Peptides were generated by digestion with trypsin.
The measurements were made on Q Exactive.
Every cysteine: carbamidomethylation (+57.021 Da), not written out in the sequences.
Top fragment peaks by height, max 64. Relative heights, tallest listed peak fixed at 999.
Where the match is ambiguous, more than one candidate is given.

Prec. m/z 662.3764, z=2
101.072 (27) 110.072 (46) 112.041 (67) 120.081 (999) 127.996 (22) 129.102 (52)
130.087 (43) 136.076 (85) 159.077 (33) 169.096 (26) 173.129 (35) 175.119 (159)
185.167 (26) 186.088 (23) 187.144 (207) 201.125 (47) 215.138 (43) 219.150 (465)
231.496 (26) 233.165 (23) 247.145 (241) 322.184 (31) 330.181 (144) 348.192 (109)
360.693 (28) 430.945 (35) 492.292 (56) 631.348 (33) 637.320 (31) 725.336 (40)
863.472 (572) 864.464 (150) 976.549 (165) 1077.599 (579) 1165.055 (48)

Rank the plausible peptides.
FVTISNGIGLFR, 99%

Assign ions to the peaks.
y1	175.119
y2	322.184
y4	492.292
y8	863.472
y9	976.549
y10	1077.599
b2	247.145
b3	348.192
b3-H2O	330.181
a2	219.150
VT-CO internal	173.129
TI-CO internal	187.144
VT internal	201.125
TI internal	215.138
F immonium	120.081

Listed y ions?
y1, y2, y4, y8, y9 and y10.

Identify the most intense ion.
The signal at m/z 120.081 is annotated F immonium: the immonium ion of phenylalanine.

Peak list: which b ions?
b2 and b3.